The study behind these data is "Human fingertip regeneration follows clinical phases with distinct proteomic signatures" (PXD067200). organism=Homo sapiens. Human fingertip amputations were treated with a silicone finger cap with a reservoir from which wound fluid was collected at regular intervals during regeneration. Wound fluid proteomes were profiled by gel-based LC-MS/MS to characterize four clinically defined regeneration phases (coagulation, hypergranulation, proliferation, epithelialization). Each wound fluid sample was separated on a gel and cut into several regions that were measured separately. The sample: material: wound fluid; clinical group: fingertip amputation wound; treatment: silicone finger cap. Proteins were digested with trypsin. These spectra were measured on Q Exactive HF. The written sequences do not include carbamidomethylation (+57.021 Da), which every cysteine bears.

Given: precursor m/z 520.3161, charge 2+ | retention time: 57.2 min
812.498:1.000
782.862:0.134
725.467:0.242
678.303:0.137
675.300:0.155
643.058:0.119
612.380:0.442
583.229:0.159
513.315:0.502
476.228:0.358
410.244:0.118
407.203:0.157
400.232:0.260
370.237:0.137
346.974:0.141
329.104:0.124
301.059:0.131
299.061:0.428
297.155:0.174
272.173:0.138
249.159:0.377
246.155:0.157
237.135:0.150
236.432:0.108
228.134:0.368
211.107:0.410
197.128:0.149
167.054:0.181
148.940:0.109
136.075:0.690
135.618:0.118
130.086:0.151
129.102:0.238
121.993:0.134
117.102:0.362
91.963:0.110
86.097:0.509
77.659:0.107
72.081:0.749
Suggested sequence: VQSLVLGAPR
Estimated confidence: confident, 99%
Molecular formula: C46H82N14O13; Calculated mass: 1038.6186 Da; Order not shown by the fragments: V1-Q2, G7-A8, P9-R10
Assigned peaks:
72.081	Imm-V
86.097	Imm-L/I
211.107	b2-NH3
228.134	b2
272.173	y2
297.155	b3-H2O
400.232	y4
410.244	b4-H2O
513.315	y5
612.380	y6
725.467	y7
812.498	y8